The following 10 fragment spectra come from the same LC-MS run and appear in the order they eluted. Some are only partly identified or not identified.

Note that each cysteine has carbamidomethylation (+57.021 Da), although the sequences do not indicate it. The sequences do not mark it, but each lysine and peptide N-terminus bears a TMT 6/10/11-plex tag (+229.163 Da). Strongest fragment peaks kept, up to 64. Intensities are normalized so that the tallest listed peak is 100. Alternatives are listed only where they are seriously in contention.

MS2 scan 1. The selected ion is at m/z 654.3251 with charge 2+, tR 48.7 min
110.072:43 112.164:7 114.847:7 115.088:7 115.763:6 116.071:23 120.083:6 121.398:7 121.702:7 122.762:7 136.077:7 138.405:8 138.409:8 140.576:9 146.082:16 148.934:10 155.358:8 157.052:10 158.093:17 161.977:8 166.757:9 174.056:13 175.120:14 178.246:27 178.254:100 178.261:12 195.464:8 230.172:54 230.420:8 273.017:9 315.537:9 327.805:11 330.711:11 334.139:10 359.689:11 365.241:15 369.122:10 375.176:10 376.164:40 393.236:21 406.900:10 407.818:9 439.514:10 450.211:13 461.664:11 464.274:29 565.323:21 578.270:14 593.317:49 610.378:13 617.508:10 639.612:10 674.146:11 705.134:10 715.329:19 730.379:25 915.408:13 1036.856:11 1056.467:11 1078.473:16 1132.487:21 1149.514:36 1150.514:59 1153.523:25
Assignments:
175.120: y1
450.211: y3
578.270: y4
715.329: y5
915.408: y7
393.236: b1
464.274: b2
593.317: b3
730.379: b4
158.093: y1-NH3
376.164: y2-NH3
365.241: a1
565.323: a3
110.072: H immonium
136.077: Y immonium
230.172: cleaved tag
Assignment: YAEHQGW(diox)R
Estimated confidence: 90%

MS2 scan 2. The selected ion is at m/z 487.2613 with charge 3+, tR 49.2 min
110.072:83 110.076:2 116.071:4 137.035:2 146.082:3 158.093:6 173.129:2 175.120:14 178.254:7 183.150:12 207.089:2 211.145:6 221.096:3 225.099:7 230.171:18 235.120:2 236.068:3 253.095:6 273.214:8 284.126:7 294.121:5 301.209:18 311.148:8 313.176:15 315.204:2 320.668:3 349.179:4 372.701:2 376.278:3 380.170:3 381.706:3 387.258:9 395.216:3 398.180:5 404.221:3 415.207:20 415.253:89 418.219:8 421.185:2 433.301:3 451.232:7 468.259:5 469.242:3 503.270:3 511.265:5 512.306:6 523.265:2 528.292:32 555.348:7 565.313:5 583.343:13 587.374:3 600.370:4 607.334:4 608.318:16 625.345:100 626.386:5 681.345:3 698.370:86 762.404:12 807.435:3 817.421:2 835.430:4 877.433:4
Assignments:
175.120: y1
415.207: y3
528.292: y4
625.345: y5
313.176: y5^2
762.404: y6
381.706: y6^2
877.433: y7
523.265: y9^2
349.179: y9^3
301.209: b1
415.253: b2
512.306: b3
583.343: b4
698.370: b5
835.430: b6
418.219: b6^2
158.093: y1-NH3
311.148: y2-NH3
398.180: y3-NH3
511.265: y4-NH3
607.334: y5-H2O
608.318: y5-NH3
372.701: y6-H2O^2
681.345: b5-NH3
817.421: b6-H2O
273.214: a1
387.258: a2
555.348: a4
807.435: a6
183.150: int(PL-CO)
211.145: int(PL)
225.099: int(DH-CO)
235.120: int(HP)
253.095: int(DH)
284.126: int(PAD)
421.185: int(PADH)
451.232: int(PLSH(ox))
110.072: H immonium
230.171: cleaved tag
Assignment: ANPADHPLSH(ox)R
Estimated confidence: 75%
Alternatives: other [25%]

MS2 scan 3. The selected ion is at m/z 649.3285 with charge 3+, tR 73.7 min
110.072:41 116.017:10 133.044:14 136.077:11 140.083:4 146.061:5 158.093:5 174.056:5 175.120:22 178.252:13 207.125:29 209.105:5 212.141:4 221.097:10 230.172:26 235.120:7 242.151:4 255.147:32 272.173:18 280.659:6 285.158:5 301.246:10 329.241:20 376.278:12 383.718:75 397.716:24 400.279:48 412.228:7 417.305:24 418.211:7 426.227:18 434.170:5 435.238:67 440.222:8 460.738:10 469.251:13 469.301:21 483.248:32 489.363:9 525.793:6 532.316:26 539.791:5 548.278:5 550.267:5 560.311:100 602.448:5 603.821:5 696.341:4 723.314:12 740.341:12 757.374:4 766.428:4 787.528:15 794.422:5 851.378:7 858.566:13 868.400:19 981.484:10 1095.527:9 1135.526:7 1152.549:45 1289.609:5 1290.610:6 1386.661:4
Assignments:
175.120: y1
272.173: y2
435.238: y3
550.267: y4
740.341: y5
868.400: y6
981.484: y7
1095.527: y8
1152.549: y9
1289.609: y10
1386.661: y11
329.241: b1
400.279: b2
560.311: b3
794.422: b5
397.716: b5^2
426.227: b6^2
483.248: b7^2
539.791: b8^2
603.821: b9^2
158.093: y1-NH3
255.147: y2-NH3
418.211: y3-NH3
723.314: y5-NH3
851.378: y6-NH3
1135.526: y9-NH3
301.246: a1
532.316: a3
766.428: a5
207.125: int(PH-CO)
235.120: int(PH)
242.151: int(IQ)
285.158: int(GNI)
434.170: int(QW(kyn)D)
110.072: H immonium
133.044: C(cam) immonium
136.077: Y immonium
230.172: cleaved tag
1290.610: y10 isotope
Assignment: VACPHGNIQW(kyn)DYPR
Estimated confidence: 90%

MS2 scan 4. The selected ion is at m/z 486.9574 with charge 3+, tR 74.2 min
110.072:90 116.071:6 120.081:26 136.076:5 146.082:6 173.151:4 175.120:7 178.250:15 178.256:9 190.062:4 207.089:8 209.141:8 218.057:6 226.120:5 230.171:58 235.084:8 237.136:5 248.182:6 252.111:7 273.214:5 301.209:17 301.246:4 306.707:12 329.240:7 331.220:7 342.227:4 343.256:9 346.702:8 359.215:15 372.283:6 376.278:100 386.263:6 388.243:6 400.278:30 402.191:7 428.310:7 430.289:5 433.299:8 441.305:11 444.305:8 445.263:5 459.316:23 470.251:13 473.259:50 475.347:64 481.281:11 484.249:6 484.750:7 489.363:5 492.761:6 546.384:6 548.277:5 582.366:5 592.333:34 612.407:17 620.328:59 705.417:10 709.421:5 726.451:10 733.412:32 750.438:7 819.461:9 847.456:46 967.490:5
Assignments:
376.278: y1
475.347: y2
612.407: y3
306.707: y3^2
726.451: y4
359.215: b1
473.259: b2
620.328: b3
733.412: b4
847.456: b5
492.761: b6^2
709.421: y4-NH3
967.490: b6-NH3
484.249: b6-NH3^2
331.220: a1
445.263: a2
592.333: a3
705.417: a4
819.461: a5
481.281: p-NH3^3
209.141: int(HV-CO)
237.136: int(HV)
252.111: int(NH)
110.072: H immonium
120.081: F immonium
230.171: cleaved tag
484.750: b6-NH3^2 isotope
Assignment: Q(deam)NFLNHVK
Estimated confidence: 95%

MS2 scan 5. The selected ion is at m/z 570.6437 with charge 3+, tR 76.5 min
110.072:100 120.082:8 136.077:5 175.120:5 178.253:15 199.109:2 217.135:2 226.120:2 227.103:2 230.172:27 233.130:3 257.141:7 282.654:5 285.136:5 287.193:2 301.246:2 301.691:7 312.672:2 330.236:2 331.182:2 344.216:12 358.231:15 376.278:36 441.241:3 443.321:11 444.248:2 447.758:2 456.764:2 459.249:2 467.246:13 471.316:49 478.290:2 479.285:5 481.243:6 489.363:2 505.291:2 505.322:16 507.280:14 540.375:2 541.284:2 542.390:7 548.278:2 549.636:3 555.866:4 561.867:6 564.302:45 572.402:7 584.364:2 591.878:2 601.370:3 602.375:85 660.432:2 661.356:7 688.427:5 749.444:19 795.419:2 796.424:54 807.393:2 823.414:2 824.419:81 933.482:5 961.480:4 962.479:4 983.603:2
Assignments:
376.278: y1
505.322: y2
602.375: y3
301.691: y3^2
749.444: y4
344.216: b1
507.280: b2
564.302: b3
661.356: b4
824.419: b5
961.480: b6
481.243: b6^2
584.364: y3-H2O
807.393: b5-NH3
479.285: a2
796.424: a5
933.482: a6
199.109: int(PE-CO)
227.103: int(PE)
257.141: int(HF-CO)
285.136: int(HF)
110.072: H immonium
120.082: F immonium
136.077: Y immonium
230.172: cleaved tag
962.479: b6 isotope
Assignment: NYGPYHFPEK
Estimated confidence: 99%

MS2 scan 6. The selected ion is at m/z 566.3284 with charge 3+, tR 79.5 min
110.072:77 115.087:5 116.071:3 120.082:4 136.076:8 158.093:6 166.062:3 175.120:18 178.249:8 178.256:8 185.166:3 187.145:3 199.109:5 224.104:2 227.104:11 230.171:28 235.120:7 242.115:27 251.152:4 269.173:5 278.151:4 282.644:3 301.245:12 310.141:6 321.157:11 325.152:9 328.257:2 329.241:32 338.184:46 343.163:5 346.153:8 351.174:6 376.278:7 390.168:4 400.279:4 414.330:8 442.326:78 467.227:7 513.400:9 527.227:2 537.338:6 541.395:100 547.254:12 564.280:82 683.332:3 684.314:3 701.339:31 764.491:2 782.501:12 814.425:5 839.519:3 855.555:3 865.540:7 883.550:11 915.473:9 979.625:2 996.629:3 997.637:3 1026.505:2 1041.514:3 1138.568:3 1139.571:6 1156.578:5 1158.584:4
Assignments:
175.120: y1
338.184: y2
467.227: y3
564.280: y4
282.644: y4^2
701.339: y5
351.174: y5^2
814.425: y6
915.473: y7
1156.578: y9
329.241: b1
442.326: b2
541.395: b3
782.501: b5
883.550: b6
996.629: b7
158.093: y1-NH3
321.157: y2-NH3
547.254: y4-NH3
683.332: y5-H2O
684.314: y5-NH3
1026.505: y8-NH3
1138.568: y9-H2O
764.491: b5-H2O
865.540: b6-H2O
301.245: a1
414.330: a2
513.400: a3
855.555: a6
199.109: int(PE-CO)
227.104: int(PE)
235.120: int(HP)
242.115: int(P(ox)Q)
251.152: int(IH)
325.152: int(P(ox)QT-H2O)
343.163: int(P(ox)QT)
390.168: int(PEY)
527.227: int(HPEY)
110.072: H immonium
136.076: Y immonium
230.171: cleaved tag
997.637: b7 isotope
Assignment: VLVP(ox)QTIHPEYR
Estimated confidence: 75%
Alternatives: other [25%]

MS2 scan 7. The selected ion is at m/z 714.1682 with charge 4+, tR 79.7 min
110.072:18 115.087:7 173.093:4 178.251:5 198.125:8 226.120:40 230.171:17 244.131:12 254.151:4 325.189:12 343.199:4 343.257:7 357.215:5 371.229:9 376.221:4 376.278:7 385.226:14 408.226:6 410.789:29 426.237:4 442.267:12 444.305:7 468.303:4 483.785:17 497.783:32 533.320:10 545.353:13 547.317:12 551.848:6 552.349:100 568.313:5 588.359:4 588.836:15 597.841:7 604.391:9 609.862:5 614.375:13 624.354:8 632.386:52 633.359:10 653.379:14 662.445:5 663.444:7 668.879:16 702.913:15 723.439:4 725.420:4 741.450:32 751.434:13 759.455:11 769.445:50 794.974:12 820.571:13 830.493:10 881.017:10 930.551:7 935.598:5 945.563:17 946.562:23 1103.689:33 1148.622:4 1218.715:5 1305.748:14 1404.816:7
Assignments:
376.278: y1
820.571: y3
410.789: y3^2
935.598: y4
468.303: y4^2
1103.689: y6
552.349: y6^2
1218.715: y7
609.862: y7^2
1305.748: y8
653.379: y8^2
1404.816: y9
702.913: y9^2
759.455: y10^2
794.974: y11^2
830.493: y12^2
881.017: y13^2
930.551: y14^2
343.257: b1
444.305: b2
545.353: b3
632.386: b4
769.445: b5
385.226: b5^2
497.783: b7^2
547.317: b8^2
597.841: b9^2
633.359: b10^2
668.879: b11^2
725.420: b12^2
614.375: b4-H2O
751.434: b5-H2O
376.221: b5-H2O^2
588.836: b9-H2O^2
624.354: b10-H2O^2
604.391: a4
741.450: a5
173.093: int(TA)
198.125: int(PQ-CO)
226.120: int(PQ)
244.131: int(TAA)
325.189: int(PQV)
343.199: int(VTAA)
357.215: int(TAAL)
371.229: int(ALVS)
426.237: int(PQVT)
568.313: int(PQVTAA)
110.072: H immonium
230.171: cleaved tag
Assignment: LTTSHPQVTAALVSDPADSKK
Estimated confidence: 75%
Alternatives: other [25%]

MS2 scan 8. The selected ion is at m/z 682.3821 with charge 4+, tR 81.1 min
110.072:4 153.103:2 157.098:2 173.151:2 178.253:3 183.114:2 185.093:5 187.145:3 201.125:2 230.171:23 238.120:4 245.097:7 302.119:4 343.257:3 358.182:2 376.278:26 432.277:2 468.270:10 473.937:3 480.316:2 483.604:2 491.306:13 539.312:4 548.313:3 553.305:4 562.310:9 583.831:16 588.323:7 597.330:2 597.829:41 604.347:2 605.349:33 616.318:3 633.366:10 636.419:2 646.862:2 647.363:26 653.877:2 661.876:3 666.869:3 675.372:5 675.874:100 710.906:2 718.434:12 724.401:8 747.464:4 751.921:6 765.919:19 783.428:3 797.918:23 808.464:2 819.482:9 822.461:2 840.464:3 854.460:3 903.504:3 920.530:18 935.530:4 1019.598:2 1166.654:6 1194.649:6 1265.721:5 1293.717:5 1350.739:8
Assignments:
376.278: y1
491.306: y2
605.349: y3
718.434: y4
819.482: y5
920.530: y6
1019.598: y7
343.257: b1
480.316: b2
636.419: b3
935.530: b6
468.270: b6^2
562.310: b8^2
1194.649: b9
597.829: b9^2
1293.717: b10
647.363: b10^2
1350.739: b11
675.874: b11^2
724.401: b12^2
797.918: b13^2
854.460: b14^2
588.323: y3-NH3
903.504: y6-NH3
553.305: b8-H2O^2
666.869: b11-H2O^2
1166.654: a9
1265.721: a10
157.098: int(VG)
183.114: int(VT-H2O)
185.093: int(PS)
201.125: int(VT)
245.097: int(PM(ox))
302.119: int(GPM(ox))
358.182: int(PM(ox)L)
110.072: H immonium
230.171: cleaved tag
Assignment: IHRPSDTSAVGPM(ox)LVTTLNN(deam)K
Estimated confidence: 98%

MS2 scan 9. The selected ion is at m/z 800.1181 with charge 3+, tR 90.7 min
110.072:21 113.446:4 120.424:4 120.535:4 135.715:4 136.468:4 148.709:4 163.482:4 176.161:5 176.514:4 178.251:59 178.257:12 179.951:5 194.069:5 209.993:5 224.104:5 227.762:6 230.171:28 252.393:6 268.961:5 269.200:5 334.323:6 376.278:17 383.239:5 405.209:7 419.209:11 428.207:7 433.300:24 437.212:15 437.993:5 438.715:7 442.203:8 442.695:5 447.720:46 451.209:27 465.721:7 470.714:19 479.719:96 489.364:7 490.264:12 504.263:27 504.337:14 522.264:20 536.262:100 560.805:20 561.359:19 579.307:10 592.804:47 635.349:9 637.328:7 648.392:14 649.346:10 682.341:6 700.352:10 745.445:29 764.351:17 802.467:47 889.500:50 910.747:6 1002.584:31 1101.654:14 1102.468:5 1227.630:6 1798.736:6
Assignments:
376.278: y1
433.300: y2
504.337: y3
561.359: y4
648.392: y5
745.445: y6
802.467: y7
889.500: y8
1002.584: y9
1101.654: y10
764.351: b4
451.209: b5^2
479.719: b6^2
536.262: b7^2
592.804: b8^2
649.346: b9^2
442.203: b5-H2O^2
442.695: b5-NH3^2
470.714: b6-H2O^2
110.072: H immonium
230.171: cleaved tag
Assignment: M(diox)EQNHGLLIVLSGPSGAGK
Estimated confidence: 85%
Alternatives: other [15%]

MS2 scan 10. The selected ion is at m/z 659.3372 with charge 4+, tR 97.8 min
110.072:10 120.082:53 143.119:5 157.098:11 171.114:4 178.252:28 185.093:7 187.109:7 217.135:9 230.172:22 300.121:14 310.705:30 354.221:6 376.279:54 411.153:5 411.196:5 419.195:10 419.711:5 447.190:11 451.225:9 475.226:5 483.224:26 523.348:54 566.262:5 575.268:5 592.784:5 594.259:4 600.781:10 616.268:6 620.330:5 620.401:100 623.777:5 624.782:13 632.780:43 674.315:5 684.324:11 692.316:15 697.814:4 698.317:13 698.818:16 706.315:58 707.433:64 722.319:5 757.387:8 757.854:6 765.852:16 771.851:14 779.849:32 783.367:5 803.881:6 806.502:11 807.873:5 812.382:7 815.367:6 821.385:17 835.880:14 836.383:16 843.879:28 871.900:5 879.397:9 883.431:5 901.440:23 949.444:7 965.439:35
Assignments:
376.279: y1
523.348: y2
620.401: y3
310.705: y3^2
707.433: y4
354.221: y4^2
806.502: y5
684.324: b4
821.385: b5
411.196: b5^2
949.444: b6
475.226: b6^2
575.268: b8^2
632.780: b9^2
706.315: b10^2
779.849: b11^2
815.367: b12^2
843.879: b13^2
879.397: b14^2
620.330: b4-CH4SO
757.387: b5-CH4SO
566.262: b8-H2O^2
623.777: b9-H2O^2
143.119: int(AV-CO)
157.098: int(SP-CO)
171.114: int(AV)
185.093: int(SP)
187.109: int(VS)
110.072: H immonium
120.082: F immonium
230.172: cleaved tag
Assignment: GM(ox)SYHQP(ox)SDFFAGAAVSPFK
Estimated confidence: 60%
Alternatives: GM(ox)SYH(ox)QPSDFFAGAAVSPFK [5%]; other [35%]

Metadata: Derived from Desulfitobacterium hafniense DCB-2. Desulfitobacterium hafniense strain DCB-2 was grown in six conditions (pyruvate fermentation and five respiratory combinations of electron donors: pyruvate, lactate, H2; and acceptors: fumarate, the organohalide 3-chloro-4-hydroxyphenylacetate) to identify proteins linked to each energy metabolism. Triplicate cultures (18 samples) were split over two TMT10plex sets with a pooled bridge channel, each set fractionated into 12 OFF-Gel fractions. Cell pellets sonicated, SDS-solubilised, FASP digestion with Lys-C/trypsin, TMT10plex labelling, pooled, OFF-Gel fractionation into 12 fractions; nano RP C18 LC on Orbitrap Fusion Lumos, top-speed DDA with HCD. Experimental condition: strain: DCB-2; material: cells; extract: OFF-Gel peptide fraction; fraction: 09. Peptides were produced with trypsin as the protease. Instrument = Orbitrap Fusion Lumos; fragmentation = HCD.